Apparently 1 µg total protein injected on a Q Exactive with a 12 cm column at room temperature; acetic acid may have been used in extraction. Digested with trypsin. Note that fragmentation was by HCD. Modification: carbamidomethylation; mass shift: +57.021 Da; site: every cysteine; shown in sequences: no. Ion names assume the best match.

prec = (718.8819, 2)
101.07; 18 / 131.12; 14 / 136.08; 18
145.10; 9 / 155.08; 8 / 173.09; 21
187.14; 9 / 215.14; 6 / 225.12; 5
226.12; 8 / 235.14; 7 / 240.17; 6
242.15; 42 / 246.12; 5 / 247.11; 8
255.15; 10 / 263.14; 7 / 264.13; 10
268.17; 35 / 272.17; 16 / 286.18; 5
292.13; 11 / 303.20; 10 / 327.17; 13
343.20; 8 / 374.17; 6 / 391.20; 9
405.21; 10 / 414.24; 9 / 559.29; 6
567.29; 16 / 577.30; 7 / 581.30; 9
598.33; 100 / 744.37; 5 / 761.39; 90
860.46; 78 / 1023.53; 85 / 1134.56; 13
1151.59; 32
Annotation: {"101.07": "Imm-Q", "136.08": "Imm-Y", "145.10": "a2", "155.08": "b2-H2O", "173.09": "b2", "187.14": "internal TI-CO", "215.14": "internal TI", "226.12": "internal PQ", "235.14": "internal YV-CO", "242.15": "internal IQ", "255.15": "y2-NH3", "263.14": "internal YV", "264.13": "internal QY-CO", "268.17": "b3-H2O", "272.17": "y2", "286.18": "b3", "292.13": "internal QY", "327.17": "internal PQT", "343.20": "internal TIQ", "391.20": "internal QYV", "405.21": "internal IQY", "414.24": "b4", "559.29": "b5-H2O", "567.29": "y9-H2O++", "577.30": "b5", "581.30": "y5-NH3", "598.33": "y5", "744.37": "y6-NH3", "761.39": "y6", "860.46": "y7", "1023.53": "y8", "1134.56": "y9-NH3", "1151.59": "y9"}
Best candidate: ATIQYVYPQTPR (0.99)
PTMs: none; Chemical formula: C66H101N17O19; Calculated mass: 1435.7460 Da; Precursor mass error: +2.3 ppm; Bond coverage: 7 of 11; Neutral mass: 1435.749 Da